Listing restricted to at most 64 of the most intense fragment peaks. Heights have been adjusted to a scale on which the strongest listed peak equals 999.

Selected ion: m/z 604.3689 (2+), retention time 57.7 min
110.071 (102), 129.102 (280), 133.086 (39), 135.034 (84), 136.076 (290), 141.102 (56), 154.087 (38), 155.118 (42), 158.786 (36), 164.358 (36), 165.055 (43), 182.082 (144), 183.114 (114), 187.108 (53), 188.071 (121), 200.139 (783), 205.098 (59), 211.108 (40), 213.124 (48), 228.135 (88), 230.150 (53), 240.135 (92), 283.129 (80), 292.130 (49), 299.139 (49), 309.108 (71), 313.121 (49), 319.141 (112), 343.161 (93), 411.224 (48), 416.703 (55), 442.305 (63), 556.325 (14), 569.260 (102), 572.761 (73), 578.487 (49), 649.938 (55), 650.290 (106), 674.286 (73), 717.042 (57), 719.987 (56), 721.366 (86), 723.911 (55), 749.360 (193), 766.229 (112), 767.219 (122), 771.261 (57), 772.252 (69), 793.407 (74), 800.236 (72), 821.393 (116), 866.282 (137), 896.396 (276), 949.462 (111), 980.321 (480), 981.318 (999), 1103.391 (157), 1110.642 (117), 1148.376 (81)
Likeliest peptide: KTLVIIEKTY (probable)
Modified residues: none | Formula: C57H98N12O16 | Mass error: +0.7 ppm | Cleavages seen: 5 of 9 | Organism: Homo sapiens
Peak identities: Y immonium = 136.08 | y1 = 182.08 | b2-NH3 = 213.12 | b2 = 230.15 | y2 = 283.13 | y3 = 411.22 | b4 = 442.31

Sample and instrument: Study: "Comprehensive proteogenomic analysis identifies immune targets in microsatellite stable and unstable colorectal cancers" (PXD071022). The analysed material came from Homo sapiens. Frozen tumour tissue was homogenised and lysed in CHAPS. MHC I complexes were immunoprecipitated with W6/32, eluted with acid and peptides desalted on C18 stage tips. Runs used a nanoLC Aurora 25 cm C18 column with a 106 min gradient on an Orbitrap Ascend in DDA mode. Conditions of this sample: material: primary tumor tissue (colon); clinical group: colorectal adenocarcinoma; extract: HLA class I peptides (W6/32 immunoprecipitation). Undigested sample; no protease applied. Which instrument? Orbitrap Ascend.